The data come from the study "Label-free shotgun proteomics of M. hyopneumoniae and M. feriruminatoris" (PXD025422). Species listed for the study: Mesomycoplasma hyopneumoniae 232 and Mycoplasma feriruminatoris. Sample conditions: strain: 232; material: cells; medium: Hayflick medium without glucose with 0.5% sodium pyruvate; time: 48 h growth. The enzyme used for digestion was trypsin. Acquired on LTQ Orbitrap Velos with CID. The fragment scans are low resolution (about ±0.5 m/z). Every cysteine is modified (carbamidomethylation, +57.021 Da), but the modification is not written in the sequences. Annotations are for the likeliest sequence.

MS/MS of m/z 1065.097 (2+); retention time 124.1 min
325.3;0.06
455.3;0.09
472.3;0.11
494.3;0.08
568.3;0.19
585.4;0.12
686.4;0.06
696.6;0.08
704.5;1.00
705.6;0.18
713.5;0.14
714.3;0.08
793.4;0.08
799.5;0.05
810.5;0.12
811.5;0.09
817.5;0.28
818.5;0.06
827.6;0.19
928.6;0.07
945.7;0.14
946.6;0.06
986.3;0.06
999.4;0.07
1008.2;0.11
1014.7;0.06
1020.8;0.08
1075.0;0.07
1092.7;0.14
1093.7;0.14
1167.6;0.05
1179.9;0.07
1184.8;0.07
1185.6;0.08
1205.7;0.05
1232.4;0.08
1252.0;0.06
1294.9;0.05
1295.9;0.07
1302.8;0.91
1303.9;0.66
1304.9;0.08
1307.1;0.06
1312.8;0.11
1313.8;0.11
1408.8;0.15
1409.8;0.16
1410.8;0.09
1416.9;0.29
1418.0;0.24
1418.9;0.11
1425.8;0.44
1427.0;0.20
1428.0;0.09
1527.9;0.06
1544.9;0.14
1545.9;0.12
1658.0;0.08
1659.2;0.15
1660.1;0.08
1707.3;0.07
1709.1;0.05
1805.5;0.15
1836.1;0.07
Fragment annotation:
325.3: b3+
455.3: b4-NH3+
472.3: b4+
494.3: y4+
568.3: b5-NH3+
585.4: b5+
686.4: y6-H2O+
696.6: b6-NH3+
704.5: y6+
705.6: y6+ isotope
713.5: b6+
714.3: b6+ isotope
810.5: b7-NH3+
817.5: y7+
818.5: y7+ isotope
827.6: b7+
928.6: y8-NH3+
945.7: y8+
946.6: y8+ isotope
999.4: y17-H2O++
1008.2: y17++
1020.8: b9-NH3+
1092.7: y9+
1167.6: b10-NH3+
1184.8: b10+
1205.7: y10+
1294.9: b11-H2O+
1302.8: y11+
1303.9: y11+ isotope
1312.8: b11+
1313.8: b11+ isotope
1408.8: b12-NH3+
1409.8: b12-NH3+ isotope
1416.9: y12+
1418.0: y12+ isotope
1425.8: b12+
1427.0: b12+ isotope
1527.9: y13-NH3+
1544.9: y13+
1545.9: y13+ isotope
1658.0: y14+
1836.1: b16+
Putative IDs: {"NPLFLQNPIFQIPLAEFK": 0.99}
From protein: Lipoprotein (mhp377, Q600S7) | Location: 641-658 | Precursor neutral mass: 2128.179 Da